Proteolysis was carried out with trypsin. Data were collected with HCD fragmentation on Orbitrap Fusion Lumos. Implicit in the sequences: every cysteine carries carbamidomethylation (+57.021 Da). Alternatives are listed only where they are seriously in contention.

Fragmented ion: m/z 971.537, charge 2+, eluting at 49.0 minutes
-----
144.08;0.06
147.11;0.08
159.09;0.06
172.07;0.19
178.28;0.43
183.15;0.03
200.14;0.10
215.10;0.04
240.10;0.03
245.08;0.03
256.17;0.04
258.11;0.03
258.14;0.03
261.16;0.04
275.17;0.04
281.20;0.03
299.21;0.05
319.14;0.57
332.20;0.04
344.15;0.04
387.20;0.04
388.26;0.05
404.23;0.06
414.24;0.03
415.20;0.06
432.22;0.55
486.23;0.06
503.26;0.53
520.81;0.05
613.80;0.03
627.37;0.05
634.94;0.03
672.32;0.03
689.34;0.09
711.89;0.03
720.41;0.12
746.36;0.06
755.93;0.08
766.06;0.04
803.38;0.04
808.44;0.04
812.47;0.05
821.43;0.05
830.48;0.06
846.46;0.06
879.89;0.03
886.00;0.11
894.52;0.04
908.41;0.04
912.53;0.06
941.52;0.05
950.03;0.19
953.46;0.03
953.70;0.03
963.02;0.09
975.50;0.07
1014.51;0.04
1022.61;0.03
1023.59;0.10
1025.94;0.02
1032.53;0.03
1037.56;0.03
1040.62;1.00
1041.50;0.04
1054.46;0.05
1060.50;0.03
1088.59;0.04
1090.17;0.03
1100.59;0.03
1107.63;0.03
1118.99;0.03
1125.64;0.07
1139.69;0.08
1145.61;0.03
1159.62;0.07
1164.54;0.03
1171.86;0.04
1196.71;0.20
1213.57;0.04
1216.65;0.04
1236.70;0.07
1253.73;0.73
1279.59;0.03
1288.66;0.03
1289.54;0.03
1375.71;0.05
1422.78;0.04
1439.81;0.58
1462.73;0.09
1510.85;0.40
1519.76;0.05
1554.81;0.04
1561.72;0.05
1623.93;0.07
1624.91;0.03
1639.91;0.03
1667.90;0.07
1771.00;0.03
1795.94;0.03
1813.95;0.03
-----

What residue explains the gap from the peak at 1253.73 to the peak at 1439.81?
gap=186.08; residue=tryptophan (W); residue mass=186.08

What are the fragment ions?
| m/z | ion |
|---|---|
| 1040.62 | y9 |
| 1253.73 | y12 |
| 1439.81 | y13 |
| 319.14 | b2 |
| 432.22 | b3 |
| 503.26 | b4 |
| 1510.85 | y14 |
| 1196.71 | y11 |
| 172.07 | b1 |
| 720.41 | y13^2 |
| 886.00 | y16^2 |
| 1023.59 | y9-17 |
| 963.02 | precursor-17^2 |
| 689.34 | b5 |
| 755.93 | y14^2 |
| 147.11 | y1 |
| 1139.69 | y10 |
| 1236.70 | y12-17 |
| 1667.90 | b15 |
| 1623.93 | y15 |
| 746.36 | b6 |
| 830.48 | y7 |
| 159.09 | immonium W |
| 415.20 | b3-17 |
| 404.23 | a3 |
| 486.23 | b4-17 |
| 144.08 | a1 |
| 627.37 | y12^2 |
| 388.26 | y3 |
| 812.47 | y15^2 |
| 520.81 | y9^2 |
| 803.38 | b7 |
| 1422.78 | y13-17 |
| 275.17 | y2 |
| 332.20 | internal FLA |
| 1554.81 | b14 |
| 258.14 | y2-17 |
| 1022.61 | y9-18 |
| 1771.00 | y16 |
| 672.32 | b5-17 |
| 711.89 | y13-17^2 |
| 1639.91 | a15 |

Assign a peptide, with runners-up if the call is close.
[Carbamyl]-QFLAWGGVPLGRTQLQK (0.90)

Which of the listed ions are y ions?
y1, y2, y3, y7, y9, y10, y11, y12, y13, y14, y15 and y16.